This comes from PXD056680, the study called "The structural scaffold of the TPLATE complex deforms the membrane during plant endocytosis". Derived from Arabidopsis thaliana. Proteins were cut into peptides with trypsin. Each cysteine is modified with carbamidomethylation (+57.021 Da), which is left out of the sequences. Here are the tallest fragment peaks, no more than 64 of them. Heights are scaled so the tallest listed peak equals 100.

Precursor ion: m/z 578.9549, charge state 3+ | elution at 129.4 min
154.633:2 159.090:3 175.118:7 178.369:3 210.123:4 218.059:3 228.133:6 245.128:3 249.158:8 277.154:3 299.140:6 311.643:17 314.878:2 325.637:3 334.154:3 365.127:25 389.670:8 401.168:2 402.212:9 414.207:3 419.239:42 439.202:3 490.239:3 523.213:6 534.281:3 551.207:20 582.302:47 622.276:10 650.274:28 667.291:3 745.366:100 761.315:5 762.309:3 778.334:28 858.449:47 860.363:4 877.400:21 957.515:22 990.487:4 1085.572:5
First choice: CGFWVQVLYYPFR - 99%
Mods: only the fixed ones | Chemical formula: C86H115N19O18S | Bond coverage: 10 of 12 | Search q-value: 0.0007 | Order not shown by the fragments: C1-G2, P11-F12
Fragment annotation: 175.12 y_1 | 419.24 y_3 | 210.12 y_3++ | 582.30 y_4 | 745.37 y_5 | 858.45 y_6 | 957.52 y_7 | 1085.57 y_8 | 218.06 b_2 | 365.13 b_3 | 551.21 b_4 | 650.27 b_5 | 778.33 b_6 | 877.40 b_7 | 990.49 b_8 | 402.21 y_3-NH3 | 523.21 a_4 | 622.28 a_5 | 228.13 int(VQ) | 245.13 int(PF) | 249.16 int(LY-CO) | 277.15 int(LY) | 334.15 int(FW) | 159.09 immonium W